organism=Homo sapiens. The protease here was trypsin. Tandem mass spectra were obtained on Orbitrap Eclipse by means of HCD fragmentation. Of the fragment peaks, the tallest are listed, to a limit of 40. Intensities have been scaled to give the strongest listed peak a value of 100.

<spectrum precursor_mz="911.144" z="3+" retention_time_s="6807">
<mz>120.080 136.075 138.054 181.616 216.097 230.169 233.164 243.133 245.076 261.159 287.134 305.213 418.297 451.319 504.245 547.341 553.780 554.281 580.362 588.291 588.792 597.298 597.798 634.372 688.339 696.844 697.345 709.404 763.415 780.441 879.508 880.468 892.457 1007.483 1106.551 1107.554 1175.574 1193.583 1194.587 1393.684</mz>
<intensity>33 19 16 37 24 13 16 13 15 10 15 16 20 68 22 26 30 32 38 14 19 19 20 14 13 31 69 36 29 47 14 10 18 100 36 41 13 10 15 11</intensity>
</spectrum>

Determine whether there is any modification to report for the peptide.
Yes. Reportable: a TMTpro tag on the N-terminus and a TMTpro tag on K19.

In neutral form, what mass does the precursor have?
2730.410 Da, where the mass equals 3 times (m/z − 1.00728).

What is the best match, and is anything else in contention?
[TMTpro]-LESEEDVSQAFLEAVAEEK[TMTpro] (confident, 99%)

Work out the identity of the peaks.
b6 at 1007.483; y1 at 451.319; y4 at 780.441; b7+i at 1107.554; y2 at 580.362; y3 at 709.404; b7 at 1106.551; Imm-F at 120.080; b4 at 763.415; b2 at 547.341; SQ internal at 216.097; b1 at 418.297; b5 at 892.457; cleaved tag at 305.213; FL-CO internal at 233.164; ED internal at 245.076; b8+i at 1194.587; SQA internal at 287.134; b3 at 634.372; y5 at 879.508; b8-H2O at 1175.574; LE internal at 243.133; b8 at 1193.583; FL internal at 261.159

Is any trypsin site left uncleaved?
There are none.

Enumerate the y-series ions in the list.
y1, y2, y3, y4 and y5.

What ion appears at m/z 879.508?
The m/z 879.508 peak is y5, meaning the last 5 residues (VAEEK), charge 1+.

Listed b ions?
b1, b2, b3, b4, b5, b6, b7 and b8.